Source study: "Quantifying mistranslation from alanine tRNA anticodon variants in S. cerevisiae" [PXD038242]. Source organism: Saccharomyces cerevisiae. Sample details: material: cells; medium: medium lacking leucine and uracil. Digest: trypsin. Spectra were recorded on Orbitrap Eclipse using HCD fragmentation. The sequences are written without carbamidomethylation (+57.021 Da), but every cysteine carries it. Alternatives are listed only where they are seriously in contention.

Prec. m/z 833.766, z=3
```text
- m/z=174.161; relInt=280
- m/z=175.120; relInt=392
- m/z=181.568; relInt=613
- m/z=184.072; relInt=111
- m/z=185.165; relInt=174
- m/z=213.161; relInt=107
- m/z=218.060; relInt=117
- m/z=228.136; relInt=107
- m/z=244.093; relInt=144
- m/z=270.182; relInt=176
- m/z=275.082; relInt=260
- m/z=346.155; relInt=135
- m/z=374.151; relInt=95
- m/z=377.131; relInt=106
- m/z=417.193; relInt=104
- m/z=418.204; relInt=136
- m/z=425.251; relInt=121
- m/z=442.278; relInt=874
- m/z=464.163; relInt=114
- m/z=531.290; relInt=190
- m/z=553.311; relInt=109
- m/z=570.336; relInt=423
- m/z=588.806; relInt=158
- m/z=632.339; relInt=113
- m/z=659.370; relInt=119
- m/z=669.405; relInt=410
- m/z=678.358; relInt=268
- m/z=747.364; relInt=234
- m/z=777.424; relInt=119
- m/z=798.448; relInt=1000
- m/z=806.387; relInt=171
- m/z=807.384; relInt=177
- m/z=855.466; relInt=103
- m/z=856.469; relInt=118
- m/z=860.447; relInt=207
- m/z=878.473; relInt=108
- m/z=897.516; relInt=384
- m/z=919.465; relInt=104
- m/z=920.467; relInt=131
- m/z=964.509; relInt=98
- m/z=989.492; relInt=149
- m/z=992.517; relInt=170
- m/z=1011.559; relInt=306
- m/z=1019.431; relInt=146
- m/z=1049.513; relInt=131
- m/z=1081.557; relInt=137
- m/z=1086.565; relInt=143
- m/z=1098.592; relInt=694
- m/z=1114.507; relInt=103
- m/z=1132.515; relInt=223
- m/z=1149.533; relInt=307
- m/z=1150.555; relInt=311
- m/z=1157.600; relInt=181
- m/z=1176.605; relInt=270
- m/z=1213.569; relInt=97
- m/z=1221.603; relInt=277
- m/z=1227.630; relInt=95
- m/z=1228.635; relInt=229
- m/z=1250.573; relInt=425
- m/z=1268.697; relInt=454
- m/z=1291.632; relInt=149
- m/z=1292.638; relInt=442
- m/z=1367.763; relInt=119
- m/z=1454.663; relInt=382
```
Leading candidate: SSSDSPTATANLVK(ac)SNVEVQPK(ac)R 90%
Mods: acetylation on K14 and acetylation on K22
Explained intensity: 47%
Cleavages seen: 13 of 22
Protein match: Meiotic sister-chromatid recombination protein 3 (MSC3, Q05812)
Residues: 388-410
Stretches of unproven order: S1-D4, P6-N11, P21-K22
Annotation: 798.45 = y6 | 442.28 = y3 | 1098.59 = y9 | 1268.70 = y10 | 570.34 = y4 | 669.41 = y5 | 175.12 = y1 | 897.52 = y7 | 1011.56 = y8 | 1132.52 = b12 | 270.18 = VK(ac) internal | 185.17 = LV-CO internal | 1019.43 = b11 | 244.09 = b3-H2O | 1081.56 = y9-NH3 | 425.25 = y3-NH3 | 1367.76 = y11 | 464.16 = b5 | 553.31 = y4-NH3 | 213.16 = LV internal | 228.14 = NL internal | 377.13 = b4 | 1114.51 = b12-H2O | 1213.57 = b13-H2O